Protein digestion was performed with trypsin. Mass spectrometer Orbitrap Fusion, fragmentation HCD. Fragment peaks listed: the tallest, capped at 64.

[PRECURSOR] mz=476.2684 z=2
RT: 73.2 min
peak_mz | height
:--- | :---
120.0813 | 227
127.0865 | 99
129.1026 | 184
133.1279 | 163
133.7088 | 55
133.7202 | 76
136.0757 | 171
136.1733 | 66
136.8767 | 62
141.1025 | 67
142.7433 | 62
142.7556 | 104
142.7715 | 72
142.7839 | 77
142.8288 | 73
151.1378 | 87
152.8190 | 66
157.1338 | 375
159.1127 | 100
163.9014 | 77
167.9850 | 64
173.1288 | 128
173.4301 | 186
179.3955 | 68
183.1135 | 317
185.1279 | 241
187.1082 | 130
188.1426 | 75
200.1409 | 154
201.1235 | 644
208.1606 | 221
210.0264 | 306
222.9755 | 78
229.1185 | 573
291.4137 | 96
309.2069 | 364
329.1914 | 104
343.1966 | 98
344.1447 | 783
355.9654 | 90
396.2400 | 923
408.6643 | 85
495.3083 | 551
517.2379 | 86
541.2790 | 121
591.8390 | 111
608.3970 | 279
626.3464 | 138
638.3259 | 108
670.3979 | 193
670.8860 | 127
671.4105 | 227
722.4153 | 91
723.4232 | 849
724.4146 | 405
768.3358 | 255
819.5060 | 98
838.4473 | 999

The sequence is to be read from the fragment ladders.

Precursor (2+) at m/z 476.2684: neutral mass 950.522 Da.

y series, C-terminal residue first, counted from water plus a proton (19.018):
y1 151.1378: +132.1200 = K(+4.03)
y2 208.1606: +57.0228 = G
y3 309.2069: +101.0463 = T
y4 396.2400: +87.0331 = S
y5 495.3083: +99.0683 = V
y6 608.3970: +113.0887 = L/I
y7 723.4232: +115.0262 = D
y8 838.4473: +115.0241 = D
The gap from the last y ion to the whole peptide (MH+) is 113.08, which corresponds to L/I

Stepping through the b ions from the N-terminus, beginning from a proton (1.007):
b2 229.1185: +228.1112 = perhaps D + L/I, or E + V, or M + P (order unknown)
b3 344.1447: +115.0262 = D

The match is the peptide LDDLVSTGK(+4.03). Its calculated mass is 950.522 Da. The mass differences alone cannot distinguish L from I.

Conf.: 99%
What each peak is:
* 838.4473 = y8
* 396.2400 = y4
* 723.4232 = y7
* 344.1447 = b3
* 201.1235 = a2
* 229.1185 = b2
* 495.3083 = y5
* 309.2069 = y3
* 608.3970 = y6
* 208.1606 = y2
* 133.1279 = y1-H2O
* 187.1082 = int(VS)
* 159.1127 = int(VS-CO)
* 151.1378 = y1